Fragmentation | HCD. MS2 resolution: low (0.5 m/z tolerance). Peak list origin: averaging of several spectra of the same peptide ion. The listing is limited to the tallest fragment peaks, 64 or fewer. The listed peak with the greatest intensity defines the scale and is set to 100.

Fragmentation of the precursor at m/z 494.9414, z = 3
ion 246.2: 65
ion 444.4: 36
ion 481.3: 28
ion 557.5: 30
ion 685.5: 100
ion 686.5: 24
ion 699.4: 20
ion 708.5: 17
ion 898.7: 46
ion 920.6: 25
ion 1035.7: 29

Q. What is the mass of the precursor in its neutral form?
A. 1481.802 Da, i.e. (m/z − 1.00728) × 3.

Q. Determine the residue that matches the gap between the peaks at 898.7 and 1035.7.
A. The distance between the peaks is 137.0, which fits the residue mass of histidine (H), 137.1.

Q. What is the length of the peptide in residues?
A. 14 residues in total.

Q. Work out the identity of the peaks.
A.
y(2)+ 246.2
y(4)+ 444.4
y(5)+ 557.5
y(7)+ 685.5
y(7)+ isotope 686.5
b(6)+ 699.4
y(9)+ 898.7
y(10)+ 1035.7

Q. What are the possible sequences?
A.
* SMTQHNVGALVVVK (very strong)